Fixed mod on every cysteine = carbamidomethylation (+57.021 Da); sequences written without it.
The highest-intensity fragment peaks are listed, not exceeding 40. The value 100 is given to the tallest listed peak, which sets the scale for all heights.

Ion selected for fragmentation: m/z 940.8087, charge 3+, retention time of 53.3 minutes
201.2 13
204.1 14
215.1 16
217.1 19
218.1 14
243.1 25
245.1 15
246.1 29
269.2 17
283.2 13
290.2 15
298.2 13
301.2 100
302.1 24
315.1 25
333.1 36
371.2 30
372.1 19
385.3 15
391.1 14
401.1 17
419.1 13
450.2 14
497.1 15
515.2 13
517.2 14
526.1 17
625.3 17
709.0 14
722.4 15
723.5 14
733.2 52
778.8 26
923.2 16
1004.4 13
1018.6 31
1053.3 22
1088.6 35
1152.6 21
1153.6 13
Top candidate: MNSLSLPHRYPFLFIDGVTDSEPGK
Conf.: 90%
Theoretical neutral mass: 2819.3953 Da | Matched intensity: 47% | Bond coverage: 9 of 24 | Protein: Uncharacterized protein YcsD (ycsD, P42961) | Protein positions: 1-25 | Protein's organism: Bacillus subtilis | Neutral mass: 2819.404 Da | Residues the ladder does not order: M1-N2, L4-F12, F14-I15, D16-V18, T19-D20, S21-E22, G24-K25
Ions assigned: 204.1 is y2, 301.2 is y3, 517.2 is y5, 733.2 is y7, 1004.4 is y10, 246.1 is b2, 333.1 is b3, 722.4 is b12++, 778.8 is b13++, 1152.6 is b20++, 283.2 is y3-H2O, 315.1 is b3-H2O, 515.2 is b5-H2O, 1018.6 is b9-H2O

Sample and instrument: The biological material was derived from Bacillus subtilis subsp. subtilis NCIB 3610 = ATCC 6051 = DSM 10. Experimental condition: strain: NCIB 3610; material: pellicle biofilm cells; time: 28 h. Proteolysis: trypsin. Ion dissociation was performed by HCD. Fragments were measured at unit resolution, so match them within 0.5 m/z.